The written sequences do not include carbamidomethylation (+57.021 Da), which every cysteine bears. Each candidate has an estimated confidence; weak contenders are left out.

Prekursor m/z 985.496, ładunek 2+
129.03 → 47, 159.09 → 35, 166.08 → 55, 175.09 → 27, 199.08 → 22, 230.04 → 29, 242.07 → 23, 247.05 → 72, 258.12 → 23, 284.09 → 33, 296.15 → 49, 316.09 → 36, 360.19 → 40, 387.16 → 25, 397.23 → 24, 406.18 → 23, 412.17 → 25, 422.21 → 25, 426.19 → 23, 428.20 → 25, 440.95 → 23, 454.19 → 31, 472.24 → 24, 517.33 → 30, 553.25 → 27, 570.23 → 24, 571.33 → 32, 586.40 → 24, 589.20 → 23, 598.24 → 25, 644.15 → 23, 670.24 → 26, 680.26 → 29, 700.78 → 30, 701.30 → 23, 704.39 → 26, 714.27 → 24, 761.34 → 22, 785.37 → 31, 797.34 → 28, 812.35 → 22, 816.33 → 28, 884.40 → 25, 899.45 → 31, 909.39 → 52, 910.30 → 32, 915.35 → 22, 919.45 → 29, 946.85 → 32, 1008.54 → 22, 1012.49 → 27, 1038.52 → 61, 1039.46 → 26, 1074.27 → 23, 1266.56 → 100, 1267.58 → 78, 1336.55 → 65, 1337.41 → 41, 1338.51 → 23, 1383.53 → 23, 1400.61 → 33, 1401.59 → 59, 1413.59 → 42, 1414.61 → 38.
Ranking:
1) LKAEDFPMPLQFTNYR (prob. 0.98)
Chemical formula: C91H136N22O25S; Theoretical neutral mass: 1968.9768 Da; Matched intensity: 26%; Bonds covered: 6 of 15; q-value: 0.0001; Protein: Nucleotide-binding protein Tery_2743 (Tery_2743, Q110Z7); Residues: 148-163; Measured neutral mass: 1968.977 Da
Peak identities:
m/z 175.09: y1
m/z 553.25: y4
m/z 1038.52: y8
m/z 1266.56: y10
m/z 1413.59: y11
m/z 242.07: b2
m/z 704.39: b6
m/z 296.15: b3-NH3
m/z 915.35: b8-NH3
m/z 1012.49: b9-NH3
m/z 1039.46: y8 M+1
m/z 1267.58: y10 M+1
m/z 1414.61: y11 M+1

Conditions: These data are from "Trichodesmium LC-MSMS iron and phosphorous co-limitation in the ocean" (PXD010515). The sample was sourced from Trichodesmium erythraeum IMS101. Sample details: strain: IMS101. The enzyme used for digestion was trypsin. Source instrument: Orbitrap Fusion. The fragment scans are low resolution (about ±0.5 m/z).